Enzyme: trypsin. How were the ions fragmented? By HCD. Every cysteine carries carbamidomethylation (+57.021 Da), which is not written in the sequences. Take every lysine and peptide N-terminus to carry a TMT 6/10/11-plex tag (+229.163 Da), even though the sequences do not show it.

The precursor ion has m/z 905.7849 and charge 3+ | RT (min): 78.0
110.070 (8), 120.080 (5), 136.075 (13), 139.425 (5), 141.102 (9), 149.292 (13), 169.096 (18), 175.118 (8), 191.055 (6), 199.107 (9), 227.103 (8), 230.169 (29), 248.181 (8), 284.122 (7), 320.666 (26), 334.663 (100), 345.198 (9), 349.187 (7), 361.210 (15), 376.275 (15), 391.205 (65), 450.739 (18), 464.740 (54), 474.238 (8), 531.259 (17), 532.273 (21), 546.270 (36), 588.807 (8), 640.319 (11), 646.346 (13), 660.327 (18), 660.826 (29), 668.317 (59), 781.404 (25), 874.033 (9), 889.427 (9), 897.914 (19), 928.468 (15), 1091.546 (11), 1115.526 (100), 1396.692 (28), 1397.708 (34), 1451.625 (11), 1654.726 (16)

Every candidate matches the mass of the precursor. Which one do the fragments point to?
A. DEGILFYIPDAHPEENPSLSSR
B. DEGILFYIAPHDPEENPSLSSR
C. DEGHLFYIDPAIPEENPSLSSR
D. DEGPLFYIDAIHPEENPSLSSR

C (DEGHLFYIDPAIPEENPSLSSR).

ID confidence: high, 99%
Fragment ions: imm H (110.070) | imm F (120.080) | imm Y (136.075) | internal PA-CO (141.102) | internal PA (169.096) | y1 (175.118) | internal PE-CO (199.107) | internal PE (227.103) | whole tag (230.169) | internal DPA (284.122) | b4(2+) (334.663) | b1 (345.198) | y3 (349.187) | b5(2+) (391.205) | b6(2+) (464.740) | b2 (474.238) | b3 (531.259) | y5-NH3 (532.273) | b7(2+) (546.270) | a4 (640.319) | y6 (646.346) | b9(2+) (660.327) | b9(2+) 13C (660.826) | b4 (668.317) | b5 (781.404) | y8 (889.427) | b6 (928.468) | b7 (1091.546) | y10 (1115.526) | y13 (1396.692)